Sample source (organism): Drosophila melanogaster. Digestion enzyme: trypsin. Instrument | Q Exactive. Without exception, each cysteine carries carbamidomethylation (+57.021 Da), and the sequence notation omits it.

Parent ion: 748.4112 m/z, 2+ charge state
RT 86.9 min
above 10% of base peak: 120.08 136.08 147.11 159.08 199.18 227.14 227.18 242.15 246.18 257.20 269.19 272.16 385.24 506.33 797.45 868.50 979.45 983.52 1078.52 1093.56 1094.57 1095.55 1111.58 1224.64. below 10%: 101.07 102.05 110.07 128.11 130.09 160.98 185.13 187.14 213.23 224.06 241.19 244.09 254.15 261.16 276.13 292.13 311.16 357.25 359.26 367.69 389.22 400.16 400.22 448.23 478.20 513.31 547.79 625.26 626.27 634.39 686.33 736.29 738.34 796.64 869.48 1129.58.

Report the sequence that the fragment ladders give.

For the precursor at m/z 748.4112 in charge state 2+, the neutral mass is 1494.808 Da.

y ladder as read from the C-terminus, with water plus a proton (19.018) as the base:
y1 147.11: +128.09 = K
y2 246.18: +99.07 = V
y3 359.26: +113.08 = L/I
y4 506.33: +147.07 = F
y5 634.39: +128.06 = Q
y6 797.45: +163.06 = Y
y? 983.52: +186.07 = a gap (could be W, or A + D, or E + G, in either order)
y? 1111.58: +128.06 = Q
Remainder from the last y ion to MH+: 384.24 = a gap of unknown composition

b ladder (N-terminus first), start = proton (1.007):
b2 159.08: +158.07 = a gap (could be A + S, or G + T, in either order)
b3 272.16: +113.08 = L/I
b4 385.24: +113.08 = L/I
b5 513.31: +128.07 = Q

What the steps support is [158.07]LLQ[186.07]YQFLVK; they leave the rest open. Mass does not tell L from I, so L stands for either.

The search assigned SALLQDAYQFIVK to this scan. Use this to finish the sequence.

158.07 = SA (calculated 158.069)
186.07 = DA (calculated 186.064)
Whole peptide: calculated 1494.808 Da, measured 1494.808.

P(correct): 99%
Fragment annotation: b(3) 272.16, y(8) 983.52, y(9) 1111.58, b(2) 159.08, Y immonium 136.08, y(6) 797.45, F immonium 120.08, y(4) 506.33, y(9)-H2O 1093.56, b(4) 385.24, int(LQ) 242.15, int(LL) 227.18, int(LL-CO) 199.18, y(2) 246.18, y(1) 147.11, y(5) 634.39, y(3) 359.26, y(1)-NH3 130.09, Q immonium 101.07, b(5) 513.31, b(3)-H2O 254.15, int(QDAY) 478.20, int(YQ) 292.13, int(QD) 244.09, int(QF) 276.13, a(4) 357.25, int(AL) 185.13, int(QFI) 389.22